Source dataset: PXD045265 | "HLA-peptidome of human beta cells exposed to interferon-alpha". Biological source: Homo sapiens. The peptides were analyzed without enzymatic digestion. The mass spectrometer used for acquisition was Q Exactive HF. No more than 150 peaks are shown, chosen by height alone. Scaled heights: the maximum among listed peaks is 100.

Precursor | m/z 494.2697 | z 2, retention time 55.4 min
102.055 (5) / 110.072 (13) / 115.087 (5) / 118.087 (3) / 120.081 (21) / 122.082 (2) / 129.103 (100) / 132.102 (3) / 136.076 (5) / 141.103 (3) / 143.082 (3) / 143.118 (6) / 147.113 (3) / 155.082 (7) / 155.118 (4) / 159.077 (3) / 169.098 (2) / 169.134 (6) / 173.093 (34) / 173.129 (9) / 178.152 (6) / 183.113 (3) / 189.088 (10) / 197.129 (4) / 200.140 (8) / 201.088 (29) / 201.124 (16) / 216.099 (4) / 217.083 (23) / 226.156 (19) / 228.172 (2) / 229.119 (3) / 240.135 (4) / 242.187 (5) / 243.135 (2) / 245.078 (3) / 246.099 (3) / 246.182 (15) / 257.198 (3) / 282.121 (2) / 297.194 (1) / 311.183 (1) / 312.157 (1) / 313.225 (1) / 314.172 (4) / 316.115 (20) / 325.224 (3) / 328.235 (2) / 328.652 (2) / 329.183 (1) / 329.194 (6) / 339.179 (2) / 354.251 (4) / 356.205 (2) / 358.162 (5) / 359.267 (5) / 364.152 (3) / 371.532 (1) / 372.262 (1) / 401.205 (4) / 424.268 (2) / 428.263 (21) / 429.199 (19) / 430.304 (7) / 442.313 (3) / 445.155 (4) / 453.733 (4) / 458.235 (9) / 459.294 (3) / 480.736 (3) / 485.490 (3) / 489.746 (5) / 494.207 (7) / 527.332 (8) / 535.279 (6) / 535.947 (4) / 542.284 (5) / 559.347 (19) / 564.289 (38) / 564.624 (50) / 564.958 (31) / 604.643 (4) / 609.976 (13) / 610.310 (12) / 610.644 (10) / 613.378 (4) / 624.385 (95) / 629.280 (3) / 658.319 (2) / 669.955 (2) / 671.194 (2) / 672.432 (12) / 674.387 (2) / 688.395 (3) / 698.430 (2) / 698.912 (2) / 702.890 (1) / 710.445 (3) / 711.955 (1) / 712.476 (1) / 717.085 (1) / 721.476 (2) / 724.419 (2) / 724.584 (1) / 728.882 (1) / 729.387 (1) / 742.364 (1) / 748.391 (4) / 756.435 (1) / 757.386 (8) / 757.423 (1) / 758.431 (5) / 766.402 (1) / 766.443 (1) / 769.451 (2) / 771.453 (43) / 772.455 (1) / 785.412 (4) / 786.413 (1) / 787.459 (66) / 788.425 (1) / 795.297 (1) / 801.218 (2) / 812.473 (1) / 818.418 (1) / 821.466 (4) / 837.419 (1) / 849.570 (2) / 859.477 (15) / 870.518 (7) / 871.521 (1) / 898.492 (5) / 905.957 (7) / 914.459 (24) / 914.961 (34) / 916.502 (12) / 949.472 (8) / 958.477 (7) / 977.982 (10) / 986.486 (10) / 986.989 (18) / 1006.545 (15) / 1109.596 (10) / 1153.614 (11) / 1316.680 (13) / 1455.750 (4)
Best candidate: AEDIEALKV
Probability: 99%
Modified residues: none
Theoretical neutral mass: 986.5284 Da
Precursor error: -3.6 ppm
Matched intensity: 22%
Bond coverage: 8 of 8
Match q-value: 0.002
From protein: Transmembrane and coiled-coil domain protein 3 (TMCC3, Q9ULS5)
Location: 305-313
Identified fragments:
ion	m/z
imm E	102.055
y1	118.087
a2	173.093
b2	201.088
y2-H2O	228.172
y2	246.182
internal ALK	313.225
internal IEA	314.172
b3	316.115
internal EDI	358.162
y3	359.267
a4	401.205
b4	429.199
y4	430.304
y5	559.347
b6	629.280
y6	672.432
b7	742.364
y7-H2O	769.451
y7	787.459
y8-H2O	898.492
y8	916.502